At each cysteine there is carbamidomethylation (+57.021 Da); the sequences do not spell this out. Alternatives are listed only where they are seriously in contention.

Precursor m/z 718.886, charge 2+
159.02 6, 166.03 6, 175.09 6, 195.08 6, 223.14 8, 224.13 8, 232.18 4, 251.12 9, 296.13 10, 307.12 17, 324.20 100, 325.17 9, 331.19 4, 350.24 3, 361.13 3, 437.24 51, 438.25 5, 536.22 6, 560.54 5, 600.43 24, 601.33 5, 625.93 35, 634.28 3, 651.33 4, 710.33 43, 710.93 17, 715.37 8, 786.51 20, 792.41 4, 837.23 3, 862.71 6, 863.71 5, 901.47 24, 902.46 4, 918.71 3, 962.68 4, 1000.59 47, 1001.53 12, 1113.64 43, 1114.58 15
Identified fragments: {"175.09": "y1", "232.18": "y2", "331.19": "y3", "600.43": "y6", "715.37": "y7", "786.51": "y8", "901.47": "y9", "1000.59": "y10", "1113.64": "y11", "625.93": "y12²⁺", "324.20": "b2", "437.24": "b3", "536.22": "b4", "651.33": "b5", "307.12": "b2-NH3", "634.28": "b5-NH3", "296.13": "a2", "710.33": "precursor-H2O²⁺", "438.25": "b3+i", "601.33": "y6+i", "902.46": "y9+i", "1001.53": "y10+i", "1114.58": "y11+i"}
Suggested sequence: WHIVDADGLVVGR - very high, 99%
PTMs: none | Formula: C65H101N19O18 | Share of listed intensity explained: 82% | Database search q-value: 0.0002 | Precursor neutral mass: 1435.757 Da

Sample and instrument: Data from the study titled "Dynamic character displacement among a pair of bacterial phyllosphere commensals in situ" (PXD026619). Species listed for the study: Rhizobium sp. Leaf68 and Sphingomonas sp. Leaf257. Proteolysis was carried out with trypsin. Instrument: Orbitrap Fusion, HCD. Fragment tolerance: 0.5 m/z.